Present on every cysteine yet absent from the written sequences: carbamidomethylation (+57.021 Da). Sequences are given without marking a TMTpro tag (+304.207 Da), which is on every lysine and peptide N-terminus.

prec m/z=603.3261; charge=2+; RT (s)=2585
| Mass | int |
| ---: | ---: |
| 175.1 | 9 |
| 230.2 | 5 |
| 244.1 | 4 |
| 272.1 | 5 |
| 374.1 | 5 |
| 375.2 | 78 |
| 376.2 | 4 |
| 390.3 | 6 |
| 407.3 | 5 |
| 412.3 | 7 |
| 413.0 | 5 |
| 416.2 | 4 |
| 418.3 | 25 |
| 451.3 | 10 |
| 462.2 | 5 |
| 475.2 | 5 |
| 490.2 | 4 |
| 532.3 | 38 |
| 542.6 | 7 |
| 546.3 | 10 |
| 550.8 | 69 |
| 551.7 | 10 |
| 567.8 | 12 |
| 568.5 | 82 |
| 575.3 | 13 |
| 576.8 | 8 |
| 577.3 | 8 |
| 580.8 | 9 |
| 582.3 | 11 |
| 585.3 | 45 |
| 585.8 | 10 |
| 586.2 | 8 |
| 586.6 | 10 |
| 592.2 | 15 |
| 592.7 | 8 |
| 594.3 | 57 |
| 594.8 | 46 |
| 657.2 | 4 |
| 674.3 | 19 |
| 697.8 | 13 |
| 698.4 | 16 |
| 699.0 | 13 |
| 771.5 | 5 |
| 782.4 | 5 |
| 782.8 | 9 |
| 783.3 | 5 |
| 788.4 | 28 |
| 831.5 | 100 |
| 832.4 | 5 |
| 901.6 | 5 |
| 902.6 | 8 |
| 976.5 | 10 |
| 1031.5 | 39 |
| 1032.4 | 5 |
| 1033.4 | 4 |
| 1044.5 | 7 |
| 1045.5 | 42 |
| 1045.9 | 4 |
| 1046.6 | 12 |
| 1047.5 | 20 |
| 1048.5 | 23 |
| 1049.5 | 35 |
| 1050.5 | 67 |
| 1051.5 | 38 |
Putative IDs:
1) LNPSDAER 0.99
Formula: C44[13C]7H85N13[15N]2O18; Theoretical neutral mass: 1204.6373 Da; Precursor error: +0.3 ppm; Bonds covered: 7 of 7; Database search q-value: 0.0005; Precursor neutral mass: 1204.638 Da; Residues the ladder does not order: none
Matched peaks:
| m/z | ion |
|---|---|
| 175.1 | y_1 |
| 375.2 | y_3 |
| 376.2 | y_3 13C |
| 390.3 | a_1 |
| 418.3 | b_1 |
| 490.2 | y_4 |
| 532.3 | b_2 |
| 577.3 | y_5 |
| 594.3 | prec-H2O++ |
| 657.2 | y_6-NH3 |
| 674.3 | y_6 |
| 698.4 | b_4-H2O |
| 788.4 | y_7 |
| 831.5 | b_5 |
| 832.4 | b_5 13C |
| 902.6 | b_6 |
| 1031.5 | b_7 |
| 1032.4 | b_7 13C |

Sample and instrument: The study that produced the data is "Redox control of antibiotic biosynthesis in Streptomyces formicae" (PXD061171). organism=Streptomyces formicae. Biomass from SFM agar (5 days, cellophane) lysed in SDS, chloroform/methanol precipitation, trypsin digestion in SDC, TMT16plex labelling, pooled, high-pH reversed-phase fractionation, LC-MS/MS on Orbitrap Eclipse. Experimental condition: material: whole-cell biomass; medium: SFM agar; time: 5 days growth. The proteins had been digested by trypsin. Data were collected with CID fragmentation on Orbitrap Eclipse. MS2 resolution: low (0.5 m/z tolerance).